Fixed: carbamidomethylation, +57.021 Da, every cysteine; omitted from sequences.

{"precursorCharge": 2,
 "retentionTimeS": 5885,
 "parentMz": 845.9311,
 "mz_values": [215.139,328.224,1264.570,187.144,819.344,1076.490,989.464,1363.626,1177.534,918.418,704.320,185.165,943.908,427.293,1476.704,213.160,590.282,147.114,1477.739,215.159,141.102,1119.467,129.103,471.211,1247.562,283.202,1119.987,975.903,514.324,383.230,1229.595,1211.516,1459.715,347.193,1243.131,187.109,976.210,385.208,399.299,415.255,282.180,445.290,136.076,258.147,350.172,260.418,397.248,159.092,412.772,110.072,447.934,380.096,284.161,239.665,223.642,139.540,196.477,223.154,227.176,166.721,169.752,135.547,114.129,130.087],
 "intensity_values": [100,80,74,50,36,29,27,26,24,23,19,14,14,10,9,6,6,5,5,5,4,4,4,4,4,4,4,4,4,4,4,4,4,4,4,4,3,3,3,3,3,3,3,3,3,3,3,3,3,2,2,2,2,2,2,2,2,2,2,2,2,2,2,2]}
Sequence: TLLVSTSAVDNNEAQ[+0.9840]K
How sure: 95%
Next best: none close
Mods: deamidation on Q15
Calculated monoisotopic mass: 1689.8421 Da
Source protein: RNA-binding protein 26 (RBM26, Q5T8P6)
Position in protein: 710-725
Species: Homo sapiens
Measured neutral mass: 1689.848 Da
Assigned peaks: 147.114: y1, 347.193: y3, 590.282: y5, 704.320: y6, 819.344: y7, 918.418: y8, 989.464: y9, 1076.490: y10, 1177.534: y11, 1264.570: y12, 1363.626: y13, 1476.704: y14, 215.139: b2, 328.224: b3, 427.293: b4, 514.324: b5, 129.103: y1-H2O, 130.087: y1-NH3, 258.147: y2-H2O, 187.144: a2, 399.299: a4, 185.165: int LV-CO, 187.109: int VS, 213.160: int LV, 227.176: int LL

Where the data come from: Sample from Homo sapiens. Sample conditions: strain: HEK293T; material: cells; method: Q Exactive, data-dependent MS/MS. Proteolytic enzyme: trypsin. For these spectra the fragmentation method was HCD.